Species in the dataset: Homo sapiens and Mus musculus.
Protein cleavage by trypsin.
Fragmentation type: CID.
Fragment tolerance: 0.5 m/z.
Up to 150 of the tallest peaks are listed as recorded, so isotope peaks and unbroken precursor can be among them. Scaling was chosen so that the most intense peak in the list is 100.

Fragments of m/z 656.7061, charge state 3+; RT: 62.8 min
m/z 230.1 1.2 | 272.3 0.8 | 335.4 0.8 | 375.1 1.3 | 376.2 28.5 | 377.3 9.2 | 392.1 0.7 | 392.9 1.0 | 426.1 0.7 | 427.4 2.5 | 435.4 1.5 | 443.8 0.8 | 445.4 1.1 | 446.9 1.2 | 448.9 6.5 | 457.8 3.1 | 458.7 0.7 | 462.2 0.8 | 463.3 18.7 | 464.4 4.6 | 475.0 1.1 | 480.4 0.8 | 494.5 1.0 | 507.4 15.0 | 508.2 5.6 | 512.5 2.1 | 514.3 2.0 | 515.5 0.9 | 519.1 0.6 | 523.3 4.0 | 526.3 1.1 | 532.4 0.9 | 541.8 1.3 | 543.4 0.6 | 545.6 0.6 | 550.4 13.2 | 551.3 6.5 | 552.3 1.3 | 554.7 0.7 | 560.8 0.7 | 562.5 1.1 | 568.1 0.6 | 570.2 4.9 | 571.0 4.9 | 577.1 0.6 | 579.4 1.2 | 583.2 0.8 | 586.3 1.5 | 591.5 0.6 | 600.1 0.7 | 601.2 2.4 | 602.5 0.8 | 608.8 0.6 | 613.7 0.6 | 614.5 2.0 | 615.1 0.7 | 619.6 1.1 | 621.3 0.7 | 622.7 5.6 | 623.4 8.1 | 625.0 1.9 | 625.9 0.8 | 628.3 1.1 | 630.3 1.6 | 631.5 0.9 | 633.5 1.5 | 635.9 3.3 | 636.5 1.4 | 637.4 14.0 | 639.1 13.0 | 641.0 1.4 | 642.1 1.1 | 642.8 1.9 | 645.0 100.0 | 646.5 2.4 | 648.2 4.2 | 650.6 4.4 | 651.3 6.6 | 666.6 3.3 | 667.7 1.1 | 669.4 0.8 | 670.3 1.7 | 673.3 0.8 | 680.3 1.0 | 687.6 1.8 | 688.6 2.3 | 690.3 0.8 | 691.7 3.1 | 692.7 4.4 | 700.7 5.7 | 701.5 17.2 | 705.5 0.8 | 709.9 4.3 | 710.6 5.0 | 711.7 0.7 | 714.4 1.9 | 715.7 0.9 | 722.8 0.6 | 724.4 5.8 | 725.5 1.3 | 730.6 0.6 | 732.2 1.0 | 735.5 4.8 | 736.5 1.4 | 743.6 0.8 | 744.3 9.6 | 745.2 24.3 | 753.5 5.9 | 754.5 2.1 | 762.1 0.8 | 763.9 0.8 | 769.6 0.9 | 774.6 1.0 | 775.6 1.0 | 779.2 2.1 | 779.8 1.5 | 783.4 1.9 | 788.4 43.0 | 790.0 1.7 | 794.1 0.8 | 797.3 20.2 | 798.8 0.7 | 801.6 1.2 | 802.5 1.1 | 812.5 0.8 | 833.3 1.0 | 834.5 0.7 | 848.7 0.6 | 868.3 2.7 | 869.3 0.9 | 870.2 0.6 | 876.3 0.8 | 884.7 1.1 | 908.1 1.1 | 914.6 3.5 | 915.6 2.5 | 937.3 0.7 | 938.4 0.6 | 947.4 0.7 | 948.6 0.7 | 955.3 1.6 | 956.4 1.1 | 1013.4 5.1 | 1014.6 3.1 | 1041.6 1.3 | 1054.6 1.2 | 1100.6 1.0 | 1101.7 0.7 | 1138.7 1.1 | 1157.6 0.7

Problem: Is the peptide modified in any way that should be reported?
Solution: Yes. Modification(s): a TMT 6/10/11-plex tag on the N-terminus and a TMT 6/10/11-plex tag on K16.

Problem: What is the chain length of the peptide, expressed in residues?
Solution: The peptide is 16 residues long.

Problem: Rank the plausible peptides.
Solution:
- (tmt)-LGSQVSLVSGSSSSSK(tmt): confident

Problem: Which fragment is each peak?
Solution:
376.2	y1
377.3	y1 M+1
463.3	y2
464.4	y2 M+1
507.4	b8 2+
550.4	y3
551.3	y3 M+1
637.4	y4
666.6	b12 2+
709.9	b13 2+
724.4	y5
725.5	y5 M+1
744.3	b14-H2O 2+
753.5	b14 2+
788.4	b15-H2O 2+
797.3	b15 2+
914.6	b7
915.6	b7 M+1

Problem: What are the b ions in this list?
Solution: b7, b8, b12, b13, b14 and b15.

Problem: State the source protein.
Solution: Protein KIBRA (WWC1, Q8IX03, Homo sapiens), residues 139 to 154 (other genes whose proteins hold it: 1).

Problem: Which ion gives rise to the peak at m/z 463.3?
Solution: mz=463.3; ion=y2; description=the last 2 residues (SK), charge 1+

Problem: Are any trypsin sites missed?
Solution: Missed sites: 0.